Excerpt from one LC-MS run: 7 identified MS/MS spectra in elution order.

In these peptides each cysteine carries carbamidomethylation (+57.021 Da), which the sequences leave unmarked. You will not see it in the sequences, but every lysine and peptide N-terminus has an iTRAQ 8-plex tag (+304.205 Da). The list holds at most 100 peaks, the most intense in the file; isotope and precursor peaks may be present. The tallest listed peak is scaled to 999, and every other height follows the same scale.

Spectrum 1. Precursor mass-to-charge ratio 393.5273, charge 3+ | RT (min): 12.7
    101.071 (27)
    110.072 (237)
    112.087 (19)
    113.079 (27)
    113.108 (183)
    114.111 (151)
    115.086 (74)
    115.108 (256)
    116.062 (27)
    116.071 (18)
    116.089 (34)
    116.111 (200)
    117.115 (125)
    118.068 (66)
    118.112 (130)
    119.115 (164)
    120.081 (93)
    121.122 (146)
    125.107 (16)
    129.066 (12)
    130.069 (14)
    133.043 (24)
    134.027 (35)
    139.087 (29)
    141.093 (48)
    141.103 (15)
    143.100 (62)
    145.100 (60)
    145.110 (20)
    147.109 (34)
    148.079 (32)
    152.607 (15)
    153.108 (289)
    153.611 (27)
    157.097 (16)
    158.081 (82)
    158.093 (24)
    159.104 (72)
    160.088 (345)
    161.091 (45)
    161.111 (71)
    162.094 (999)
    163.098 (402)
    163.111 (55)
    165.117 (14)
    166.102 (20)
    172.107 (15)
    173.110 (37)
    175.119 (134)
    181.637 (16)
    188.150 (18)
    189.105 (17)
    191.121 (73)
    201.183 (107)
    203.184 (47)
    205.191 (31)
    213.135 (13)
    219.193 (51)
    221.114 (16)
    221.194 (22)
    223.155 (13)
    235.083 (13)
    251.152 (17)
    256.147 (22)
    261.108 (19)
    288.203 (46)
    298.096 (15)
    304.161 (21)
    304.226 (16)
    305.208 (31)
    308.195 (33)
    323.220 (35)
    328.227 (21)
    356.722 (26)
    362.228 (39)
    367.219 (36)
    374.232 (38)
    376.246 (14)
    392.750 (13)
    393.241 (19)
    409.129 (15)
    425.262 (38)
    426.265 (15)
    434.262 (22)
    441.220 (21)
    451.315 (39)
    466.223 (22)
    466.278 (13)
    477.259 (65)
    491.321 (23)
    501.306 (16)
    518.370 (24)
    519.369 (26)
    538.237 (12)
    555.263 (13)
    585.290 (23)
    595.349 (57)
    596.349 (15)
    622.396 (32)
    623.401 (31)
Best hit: GDFNHER, probability 90%
Formula: C43[13C]7H75N16[15N]O16
Mass error: -15.4 ppm
Protein: Sodium/potassium-transporting ATPase subunit beta-1 (ATP1B1, P05026)
Species: Homo sapiens
Peaks accounted for: 175.119 y1, 304.161 y2, 441.220 y3, 221.114 y3++, 555.263 y4, 477.259 b2, 158.093 y1-NH3, 538.237 y4-NH3, 110.072 imm H, 112.087 imm R-NH3, 113.108 reporter, 114.111 reporter, 115.108 reporter, 116.111 reporter, 117.115 reporter, 118.112 reporter, 119.115 reporter, 121.122 reporter

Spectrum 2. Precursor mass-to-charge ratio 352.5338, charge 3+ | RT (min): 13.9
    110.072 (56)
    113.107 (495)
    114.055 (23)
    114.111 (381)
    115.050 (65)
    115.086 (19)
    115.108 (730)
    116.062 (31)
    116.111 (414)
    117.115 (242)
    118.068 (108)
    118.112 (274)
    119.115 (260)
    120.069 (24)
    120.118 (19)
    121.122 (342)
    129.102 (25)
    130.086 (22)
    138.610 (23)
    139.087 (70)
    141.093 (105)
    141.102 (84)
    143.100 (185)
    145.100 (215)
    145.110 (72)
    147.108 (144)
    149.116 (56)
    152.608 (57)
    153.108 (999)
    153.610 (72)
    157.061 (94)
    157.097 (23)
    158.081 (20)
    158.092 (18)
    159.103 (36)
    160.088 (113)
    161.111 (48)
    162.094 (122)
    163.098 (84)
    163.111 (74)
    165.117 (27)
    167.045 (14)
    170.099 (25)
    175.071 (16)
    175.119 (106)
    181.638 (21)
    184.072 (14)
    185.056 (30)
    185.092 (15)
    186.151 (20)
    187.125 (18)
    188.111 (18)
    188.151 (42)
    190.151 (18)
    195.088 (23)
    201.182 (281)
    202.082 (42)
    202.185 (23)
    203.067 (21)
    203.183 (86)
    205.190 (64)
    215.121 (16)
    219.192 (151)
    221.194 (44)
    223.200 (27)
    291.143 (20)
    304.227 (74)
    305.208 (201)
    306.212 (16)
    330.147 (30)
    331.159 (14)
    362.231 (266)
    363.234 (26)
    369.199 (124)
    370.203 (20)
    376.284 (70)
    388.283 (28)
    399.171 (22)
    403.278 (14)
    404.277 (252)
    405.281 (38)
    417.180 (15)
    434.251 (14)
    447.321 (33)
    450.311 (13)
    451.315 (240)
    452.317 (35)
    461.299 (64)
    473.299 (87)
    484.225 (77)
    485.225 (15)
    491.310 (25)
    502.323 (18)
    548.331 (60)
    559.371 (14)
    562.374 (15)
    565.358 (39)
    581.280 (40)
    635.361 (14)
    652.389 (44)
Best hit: GIPDGHR, probability 90%
Formula: C38[13C]7H74N15[15N]O13
Mass error: -2.9 ppm
Peaks accounted for: 175.119 y1, 369.199 y3, 484.225 y4, 581.280 y5, 291.143 y5++, 362.231 b1, 158.092 y1-NH3, 447.321 a2, 110.072 imm H, 113.107 reporter, 114.111 reporter, 115.108 reporter, 116.111 reporter, 117.115 reporter, 118.112 reporter, 119.115 reporter, 120.118 reporter, 121.122 reporter, 363.234 b1 isotope, 370.203 y3 isotope, 485.225 y4 isotope

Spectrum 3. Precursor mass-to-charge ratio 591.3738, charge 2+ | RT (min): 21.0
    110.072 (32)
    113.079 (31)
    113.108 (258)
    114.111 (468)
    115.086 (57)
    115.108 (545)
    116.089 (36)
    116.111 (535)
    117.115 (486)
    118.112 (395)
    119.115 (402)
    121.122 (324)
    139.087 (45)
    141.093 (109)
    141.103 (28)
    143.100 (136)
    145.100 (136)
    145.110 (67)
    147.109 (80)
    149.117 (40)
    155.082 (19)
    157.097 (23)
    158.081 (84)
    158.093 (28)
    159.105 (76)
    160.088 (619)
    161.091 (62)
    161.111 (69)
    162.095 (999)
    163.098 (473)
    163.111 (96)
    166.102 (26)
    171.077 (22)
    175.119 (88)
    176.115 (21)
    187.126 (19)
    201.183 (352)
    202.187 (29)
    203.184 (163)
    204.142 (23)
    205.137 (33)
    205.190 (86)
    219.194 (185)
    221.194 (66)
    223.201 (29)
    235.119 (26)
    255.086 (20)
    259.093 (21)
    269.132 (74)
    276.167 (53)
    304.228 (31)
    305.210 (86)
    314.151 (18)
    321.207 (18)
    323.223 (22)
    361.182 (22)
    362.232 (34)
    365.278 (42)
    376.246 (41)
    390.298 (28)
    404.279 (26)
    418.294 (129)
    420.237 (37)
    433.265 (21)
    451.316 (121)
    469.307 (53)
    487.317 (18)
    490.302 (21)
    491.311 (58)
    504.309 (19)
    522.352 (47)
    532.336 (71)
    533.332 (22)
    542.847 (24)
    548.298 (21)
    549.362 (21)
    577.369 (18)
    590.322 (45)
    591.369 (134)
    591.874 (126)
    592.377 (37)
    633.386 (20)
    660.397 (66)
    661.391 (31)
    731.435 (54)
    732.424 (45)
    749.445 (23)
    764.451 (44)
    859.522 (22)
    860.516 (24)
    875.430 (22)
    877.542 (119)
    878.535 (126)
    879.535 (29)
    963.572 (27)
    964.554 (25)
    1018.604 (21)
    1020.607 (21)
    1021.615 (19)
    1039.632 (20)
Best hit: GAGLGAK, probability 90%
Formula: C38[13C]14H92N14[15N]2O14
Mass error: -5.0 ppm
Protein: RNA-binding protein 5 (RBM5, P52756)
Species: Homo sapiens
Peaks accounted for: 451.316 y1, 522.352 y2, 362.232 b1, 433.265 b2, 660.397 b5, 731.435 b6, 591.369 p++, 305.210 intact tag, 113.108 reporter, 114.111 reporter, 115.108 reporter, 116.111 reporter, 117.115 reporter, 118.112 reporter, 119.115 reporter, 121.122 reporter, 591.874 p++ isotope, 592.377 p++ 2nd isotope

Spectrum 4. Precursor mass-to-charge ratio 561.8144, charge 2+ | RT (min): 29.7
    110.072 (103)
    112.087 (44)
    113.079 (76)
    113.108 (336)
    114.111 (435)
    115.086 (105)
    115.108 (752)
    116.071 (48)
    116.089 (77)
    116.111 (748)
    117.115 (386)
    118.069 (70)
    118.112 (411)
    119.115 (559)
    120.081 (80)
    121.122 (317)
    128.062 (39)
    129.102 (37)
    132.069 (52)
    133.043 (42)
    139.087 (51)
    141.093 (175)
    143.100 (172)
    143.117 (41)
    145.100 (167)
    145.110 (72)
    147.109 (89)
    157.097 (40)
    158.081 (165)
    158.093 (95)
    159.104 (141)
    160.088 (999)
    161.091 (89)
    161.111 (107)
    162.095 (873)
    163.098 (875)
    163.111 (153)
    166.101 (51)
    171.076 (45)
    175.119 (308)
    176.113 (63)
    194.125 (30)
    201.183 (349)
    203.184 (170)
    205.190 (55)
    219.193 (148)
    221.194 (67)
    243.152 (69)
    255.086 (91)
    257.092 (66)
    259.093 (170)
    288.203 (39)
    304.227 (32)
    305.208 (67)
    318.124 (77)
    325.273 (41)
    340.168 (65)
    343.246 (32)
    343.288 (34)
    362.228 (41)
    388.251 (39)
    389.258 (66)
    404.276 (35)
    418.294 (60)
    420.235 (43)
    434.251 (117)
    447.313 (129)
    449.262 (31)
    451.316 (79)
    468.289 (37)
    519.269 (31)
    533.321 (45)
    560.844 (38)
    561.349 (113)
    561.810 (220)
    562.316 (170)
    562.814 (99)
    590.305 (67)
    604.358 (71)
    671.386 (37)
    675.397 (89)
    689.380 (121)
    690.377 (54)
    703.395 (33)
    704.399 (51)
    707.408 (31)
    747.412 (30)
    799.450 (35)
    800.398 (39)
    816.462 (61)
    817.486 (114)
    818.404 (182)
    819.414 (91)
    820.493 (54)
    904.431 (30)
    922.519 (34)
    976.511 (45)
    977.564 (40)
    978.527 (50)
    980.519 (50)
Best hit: EVAALCR, probability 90%
Formula: C40[13C]7H83N14[15N]O14S
Mass error: -2.4 ppm
Protein: X-ray repair cross-complementing protein 6 (XRCC6, P12956)
Species: Homo sapiens
Peaks accounted for: 175.119 y1, 519.269 y4, 590.305 y5, 689.380 y6, 434.251 b1, 533.321 b2, 604.358 b3, 675.397 b4, 158.093 y1-NH3, 318.124 y2-NH3, 561.810 p++, 112.087 imm R-NH3, 133.043 imm C(cam), 113.108 reporter, 114.111 reporter, 115.108 reporter, 116.111 reporter, 117.115 reporter, 118.112 reporter, 119.115 reporter, 121.122 reporter, 562.316 p++ isotope, 562.814 p++ 2nd isotope

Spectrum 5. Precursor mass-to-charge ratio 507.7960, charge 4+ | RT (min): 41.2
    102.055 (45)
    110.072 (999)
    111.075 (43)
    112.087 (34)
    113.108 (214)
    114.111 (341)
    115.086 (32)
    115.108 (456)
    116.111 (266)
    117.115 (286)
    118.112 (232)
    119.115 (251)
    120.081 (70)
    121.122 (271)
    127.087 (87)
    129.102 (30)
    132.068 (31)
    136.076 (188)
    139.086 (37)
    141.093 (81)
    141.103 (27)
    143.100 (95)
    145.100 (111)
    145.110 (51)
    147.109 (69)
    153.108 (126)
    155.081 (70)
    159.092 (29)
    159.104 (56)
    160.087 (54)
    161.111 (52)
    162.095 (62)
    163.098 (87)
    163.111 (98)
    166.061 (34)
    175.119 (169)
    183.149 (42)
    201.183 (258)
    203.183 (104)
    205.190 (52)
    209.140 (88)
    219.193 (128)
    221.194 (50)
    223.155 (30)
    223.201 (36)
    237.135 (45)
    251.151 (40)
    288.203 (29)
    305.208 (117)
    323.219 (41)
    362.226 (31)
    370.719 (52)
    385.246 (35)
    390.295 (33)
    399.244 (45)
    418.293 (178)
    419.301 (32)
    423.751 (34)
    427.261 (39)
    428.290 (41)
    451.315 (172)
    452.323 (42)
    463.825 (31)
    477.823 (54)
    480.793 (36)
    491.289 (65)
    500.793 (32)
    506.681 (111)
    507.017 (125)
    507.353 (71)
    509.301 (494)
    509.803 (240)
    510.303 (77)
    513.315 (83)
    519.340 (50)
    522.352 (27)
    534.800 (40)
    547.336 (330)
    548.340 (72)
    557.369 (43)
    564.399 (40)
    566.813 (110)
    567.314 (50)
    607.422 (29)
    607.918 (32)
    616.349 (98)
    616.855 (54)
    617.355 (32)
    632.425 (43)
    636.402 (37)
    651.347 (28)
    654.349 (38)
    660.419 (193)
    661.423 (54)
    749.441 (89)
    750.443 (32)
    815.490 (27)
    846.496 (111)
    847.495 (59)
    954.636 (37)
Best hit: LELHVDGPPPRPQLR, probability 99%
Formula: C84[13C]7H150N27[15N]O24
Mass error: -1.7 ppm
Protein: Alpha-1B-glycoprotein (A1BG, P04217)
Species: Homo sapiens
Peaks accounted for: 175.119 y1, 288.203 y2, 513.315 y4, 480.793 y8++, 566.813 y10++, 616.349 y11++, 418.293 b1, 547.336 b2, 660.419 b3, 399.244 b4++, 534.800 b7++, 749.441 y6-NH3, 846.496 y7-NH3, 423.751 y7-NH3++, 500.793 y9-NH3++, 390.295 a1, 519.340 a2, 632.425 a3, 127.087 int(GP-CO), 155.081 int(GP), 209.140 int(HV-CO), 223.155 int(LH-CO), 237.135 int(HV), 251.151 int(LH), 102.055 imm E, 110.072 imm H, 112.087 imm R-NH3, 113.108 reporter, 114.111 reporter, 115.108 reporter, 116.111 reporter, 117.115 reporter, 118.112 reporter, 119.115 reporter, 121.122 reporter, 111.075 imm H isotope, 548.340 b2 isotope, 567.314 y10++ isotope, 616.855 y11++ isotope, 617.355 y11++ 2nd isotope, 661.423 b3 isotope, 750.443 y6-NH3 isotope, 847.495 y7-NH3 isotope

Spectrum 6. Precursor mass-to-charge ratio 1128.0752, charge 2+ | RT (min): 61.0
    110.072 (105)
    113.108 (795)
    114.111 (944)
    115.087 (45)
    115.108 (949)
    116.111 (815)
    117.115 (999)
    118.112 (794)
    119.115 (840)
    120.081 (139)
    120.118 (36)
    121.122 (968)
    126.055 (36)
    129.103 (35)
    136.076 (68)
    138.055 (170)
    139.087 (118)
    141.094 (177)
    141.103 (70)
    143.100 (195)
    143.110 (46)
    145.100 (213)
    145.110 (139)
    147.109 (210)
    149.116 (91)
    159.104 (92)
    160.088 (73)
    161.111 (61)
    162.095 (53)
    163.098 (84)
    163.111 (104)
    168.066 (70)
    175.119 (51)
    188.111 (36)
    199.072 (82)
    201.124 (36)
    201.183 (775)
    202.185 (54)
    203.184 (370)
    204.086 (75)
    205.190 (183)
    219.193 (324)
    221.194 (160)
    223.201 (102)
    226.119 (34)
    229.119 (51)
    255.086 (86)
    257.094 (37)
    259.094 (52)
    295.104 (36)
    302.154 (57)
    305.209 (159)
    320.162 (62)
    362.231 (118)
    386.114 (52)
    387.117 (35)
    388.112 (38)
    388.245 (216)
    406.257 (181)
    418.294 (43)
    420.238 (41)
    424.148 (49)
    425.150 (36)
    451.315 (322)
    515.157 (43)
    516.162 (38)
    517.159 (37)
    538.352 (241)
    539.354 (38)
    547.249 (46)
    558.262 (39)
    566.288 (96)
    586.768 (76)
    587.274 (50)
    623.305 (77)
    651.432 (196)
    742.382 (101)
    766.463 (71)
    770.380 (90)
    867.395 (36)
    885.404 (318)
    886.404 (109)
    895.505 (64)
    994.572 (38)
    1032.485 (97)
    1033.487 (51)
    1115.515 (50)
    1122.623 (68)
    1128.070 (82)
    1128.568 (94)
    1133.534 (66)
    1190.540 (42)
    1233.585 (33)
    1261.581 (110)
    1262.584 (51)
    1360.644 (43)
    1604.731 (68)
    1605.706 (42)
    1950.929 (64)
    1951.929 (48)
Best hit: TCGFDFTGAVEDISK, probability 99%
Formula: C85[13C]14H155N23[15N]2O32S
Mass error: -1.9 ppm
Protein: Aspartate aminotransferase, mitochondrial (GOT2, P00505)
Species: Homo sapiens
Peaks accounted for: 451.315 y1, 538.352 y2, 651.432 y3, 766.463 y4, 895.505 y5, 994.572 y6, 1122.623 y8, 406.257 b1, 566.288 b2, 623.305 b3, 770.380 b4, 885.404 b5, 1032.485 b6, 1133.534 b7, 1190.540 b8, 1261.581 b9, 1360.644 b10, 1604.731 b12, 867.395 b5-H2O, 1115.515 b7-H2O, 742.382 a4, 1233.585 a9, 1128.070 p++, 113.108 reporter, 114.111 reporter, 115.108 reporter, 116.111 reporter, 117.115 reporter, 118.112 reporter, 119.115 reporter, 120.118 reporter, 121.122 reporter, 539.354 y2 isotope, 886.404 b5 isotope, 1033.487 b6 isotope, 1128.568 p++ isotope, 1262.584 b9 isotope

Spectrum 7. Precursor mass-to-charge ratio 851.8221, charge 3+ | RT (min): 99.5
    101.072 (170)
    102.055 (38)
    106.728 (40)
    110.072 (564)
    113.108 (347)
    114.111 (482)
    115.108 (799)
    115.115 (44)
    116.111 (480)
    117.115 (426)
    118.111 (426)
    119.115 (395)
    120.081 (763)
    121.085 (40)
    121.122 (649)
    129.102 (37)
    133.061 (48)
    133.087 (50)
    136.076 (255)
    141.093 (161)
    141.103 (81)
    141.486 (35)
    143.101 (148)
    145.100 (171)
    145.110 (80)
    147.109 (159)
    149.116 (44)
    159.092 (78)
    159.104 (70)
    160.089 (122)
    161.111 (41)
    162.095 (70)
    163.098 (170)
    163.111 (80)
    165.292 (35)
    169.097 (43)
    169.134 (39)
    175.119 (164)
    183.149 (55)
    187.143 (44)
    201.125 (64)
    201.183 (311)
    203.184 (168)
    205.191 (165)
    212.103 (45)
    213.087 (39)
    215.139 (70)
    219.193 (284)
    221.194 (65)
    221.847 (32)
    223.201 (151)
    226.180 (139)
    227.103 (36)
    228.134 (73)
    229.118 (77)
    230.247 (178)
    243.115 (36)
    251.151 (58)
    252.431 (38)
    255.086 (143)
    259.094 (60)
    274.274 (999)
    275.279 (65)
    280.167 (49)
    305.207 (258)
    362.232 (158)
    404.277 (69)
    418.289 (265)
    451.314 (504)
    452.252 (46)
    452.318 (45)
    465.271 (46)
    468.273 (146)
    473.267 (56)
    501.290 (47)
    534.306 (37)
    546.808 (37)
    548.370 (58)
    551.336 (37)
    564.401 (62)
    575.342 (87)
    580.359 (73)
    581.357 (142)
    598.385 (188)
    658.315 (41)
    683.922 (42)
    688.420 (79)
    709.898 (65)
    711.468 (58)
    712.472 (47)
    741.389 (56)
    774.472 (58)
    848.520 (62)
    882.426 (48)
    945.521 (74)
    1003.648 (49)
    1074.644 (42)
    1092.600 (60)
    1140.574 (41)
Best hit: GVNLQEFLNVTSVHLFK, probability 99%
Formula: C104[13C]14H189N29[15N]2O31
Mass error: -5.1 ppm
Protein: Coagulation factor XIII A chain (F13A1, P00488)
Species: Homo sapiens
Peaks accounted for: 451.314 y1, 598.385 y2, 711.468 y3, 848.520 y4, 362.232 b1, 575.342 b3, 688.420 b4, 945.521 b6, 1092.600 b7, 581.357 y2-NH3, 101.072 imm Q, 102.055 imm E, 110.072 imm H, 113.108 reporter, 114.111 reporter, 115.108 reporter, 115.115 reporter, 116.111 reporter, 117.115 reporter, 118.111 reporter, 119.115 reporter, 121.122 reporter, 452.318 y1 isotope, 712.472 y3 isotope

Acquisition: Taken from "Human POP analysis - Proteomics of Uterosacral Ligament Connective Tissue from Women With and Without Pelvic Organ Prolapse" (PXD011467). Species of origin: Homo sapiens. The proteins underwent trypsin digestion. The instrument in this experiment was Q Exactive.